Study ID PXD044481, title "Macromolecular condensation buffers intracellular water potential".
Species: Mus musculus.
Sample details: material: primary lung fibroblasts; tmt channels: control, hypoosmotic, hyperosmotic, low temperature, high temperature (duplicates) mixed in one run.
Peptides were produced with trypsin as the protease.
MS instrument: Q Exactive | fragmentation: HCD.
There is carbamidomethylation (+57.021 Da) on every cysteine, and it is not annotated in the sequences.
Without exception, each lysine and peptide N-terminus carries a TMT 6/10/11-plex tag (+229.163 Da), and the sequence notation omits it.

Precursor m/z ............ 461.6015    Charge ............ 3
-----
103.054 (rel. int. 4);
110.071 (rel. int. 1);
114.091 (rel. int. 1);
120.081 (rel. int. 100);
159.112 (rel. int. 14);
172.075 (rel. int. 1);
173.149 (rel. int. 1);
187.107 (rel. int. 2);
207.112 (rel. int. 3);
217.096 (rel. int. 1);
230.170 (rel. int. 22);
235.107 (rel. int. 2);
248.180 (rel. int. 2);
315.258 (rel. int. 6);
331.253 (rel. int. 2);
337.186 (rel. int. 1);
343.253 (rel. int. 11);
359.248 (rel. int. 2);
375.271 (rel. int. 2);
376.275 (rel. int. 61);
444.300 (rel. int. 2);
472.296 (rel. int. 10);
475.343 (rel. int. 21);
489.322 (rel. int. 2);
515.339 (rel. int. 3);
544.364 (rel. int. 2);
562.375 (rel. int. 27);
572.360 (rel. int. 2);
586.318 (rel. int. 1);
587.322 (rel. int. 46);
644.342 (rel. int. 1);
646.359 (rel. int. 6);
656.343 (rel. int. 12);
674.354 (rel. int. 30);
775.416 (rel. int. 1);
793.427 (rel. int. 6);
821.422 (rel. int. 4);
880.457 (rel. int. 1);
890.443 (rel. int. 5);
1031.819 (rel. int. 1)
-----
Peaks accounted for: 120.081 = immonium F | 159.112 = int SV-CO | 187.107 = int SV | 207.112 = int SF-CO | 217.096 = int SF-H2O | 230.170 = tag ion | 235.107 = int SF | 315.258 = a1 | 343.253 = b1 | 359.248 = y1-NH3 | 376.275 = y1 | 444.300 = a2 | 472.296 = b2 | 475.343 = y2 | 544.364 = y3-H2O | 562.375 = y3 | 587.322 = b3 | 646.359 = a4 | 656.343 = b4-H2O | 674.354 = b4 | 793.427 = a5 | 821.422 = b5 | 890.443 = b6-H2O
Assignment: IEDSFSVK (0.99)
Modifications: only the fixed ones
Formula: C57[13C]8H105N11[15N]2O19
Monoisotopic mass: 1381.7859 Da
Error: -2.3 ppm
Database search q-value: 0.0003
Source protein: Antithrombin-III (SERPINC1, P41361)
Location: 358-365
Neutral mass: 1381.783 Da
Order taken from the database: none